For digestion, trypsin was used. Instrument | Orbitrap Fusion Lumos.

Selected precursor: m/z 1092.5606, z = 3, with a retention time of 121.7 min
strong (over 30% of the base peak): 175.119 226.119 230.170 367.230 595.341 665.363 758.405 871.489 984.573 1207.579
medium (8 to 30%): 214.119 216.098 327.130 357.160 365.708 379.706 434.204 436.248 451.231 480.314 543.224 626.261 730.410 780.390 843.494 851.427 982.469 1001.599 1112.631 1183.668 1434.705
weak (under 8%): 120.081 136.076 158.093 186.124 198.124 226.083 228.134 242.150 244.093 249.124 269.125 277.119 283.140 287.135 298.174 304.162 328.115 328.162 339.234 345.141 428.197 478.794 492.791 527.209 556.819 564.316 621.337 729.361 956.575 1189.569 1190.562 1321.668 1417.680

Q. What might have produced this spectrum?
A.
- [TMT6plex]-HLDYLIQATNETNVNIPQMADTLFER, probability 0.99

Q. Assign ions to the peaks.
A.
mz,ion
120.08,imm. F
136.08,imm. Y
158.09,y1-NH3+
175.12,y1+
186.12,internal NV-CO
214.12,internal NV
216.10,internal TN
226.08,internal NE-H2O
226.12,y3++
228.13,internal NI
230.17,tag ion
242.15,internal IQ
244.09,internal NE
249.12,internal FE-CO
277.12,internal FE
287.14,y2-NH3+
298.17,b3++
304.16,y2+
327.13,internal TNE-H2O
328.16,internal NVN
339.23,a1+
345.14,internal TNE
357.16,internal PQM
367.23,b1+
379.71,b4++
428.20,internal PQMA
434.20,y3-NH3+
436.25,b5++
451.23,y3+
480.31,b2+
492.79,b6++
543.22,internal PQMAD
556.82,b7++
564.32,y4+
595.34,b3+
665.36,y5+
730.41,a4+
758.41,b4+
780.39,y6+
843.49,a5+
851.43,y7+
871.49,b5+
956.58,a6+
982.47,y8+
984.57,b6+
1112.63,b7+
1183.67,b8+
1189.57,y10-H2O+
1190.56,y10-NH3+
1207.58,y10+
1417.68,y12-NH3+
1434.71,y12+

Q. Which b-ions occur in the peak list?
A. b1, b2, b3, b4, b5, b6, b7 and b8.